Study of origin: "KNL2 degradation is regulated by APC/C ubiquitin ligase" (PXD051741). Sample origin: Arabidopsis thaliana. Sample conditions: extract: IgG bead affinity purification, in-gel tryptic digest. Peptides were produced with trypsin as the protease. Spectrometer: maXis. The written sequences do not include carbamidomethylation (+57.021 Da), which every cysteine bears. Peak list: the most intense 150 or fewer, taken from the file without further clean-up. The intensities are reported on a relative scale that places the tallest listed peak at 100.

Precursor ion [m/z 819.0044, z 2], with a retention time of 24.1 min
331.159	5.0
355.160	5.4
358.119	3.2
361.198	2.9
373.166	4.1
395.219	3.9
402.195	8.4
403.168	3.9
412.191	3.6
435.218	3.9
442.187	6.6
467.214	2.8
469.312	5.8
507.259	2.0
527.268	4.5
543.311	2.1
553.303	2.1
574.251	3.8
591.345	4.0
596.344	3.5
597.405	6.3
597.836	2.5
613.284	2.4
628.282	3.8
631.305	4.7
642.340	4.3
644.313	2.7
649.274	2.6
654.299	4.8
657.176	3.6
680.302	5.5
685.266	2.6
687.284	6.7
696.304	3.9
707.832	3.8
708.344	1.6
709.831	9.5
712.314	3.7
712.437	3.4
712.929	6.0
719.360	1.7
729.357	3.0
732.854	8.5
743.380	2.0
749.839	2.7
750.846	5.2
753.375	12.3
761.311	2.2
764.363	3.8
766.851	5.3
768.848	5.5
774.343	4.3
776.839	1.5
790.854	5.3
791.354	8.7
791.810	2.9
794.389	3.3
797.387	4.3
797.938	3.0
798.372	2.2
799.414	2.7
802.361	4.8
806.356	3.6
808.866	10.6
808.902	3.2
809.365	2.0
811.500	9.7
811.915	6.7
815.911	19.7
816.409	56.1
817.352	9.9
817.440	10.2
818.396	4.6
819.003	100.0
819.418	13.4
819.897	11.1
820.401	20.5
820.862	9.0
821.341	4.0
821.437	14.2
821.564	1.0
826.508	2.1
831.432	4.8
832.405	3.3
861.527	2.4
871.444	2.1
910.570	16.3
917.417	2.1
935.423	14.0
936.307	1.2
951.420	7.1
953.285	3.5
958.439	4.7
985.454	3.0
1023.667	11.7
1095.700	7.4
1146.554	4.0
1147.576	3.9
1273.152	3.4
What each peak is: 469.312 (y4) | 597.405 (y5) | 712.437 (y6) | 811.500 (y7) | 910.570 (y8) | 1023.667 (y9) | 712.929 (y13++) | 543.311 (b5) | 826.508 (b8) | 596.344 (b6-H2O) | 819.003 (precursor++)
Best candidate: VLTTQAIVVDKPKPK [probable, 90%]
PTMs: none; Error: +1.2 ppm; Observed mass: 1635.994 Da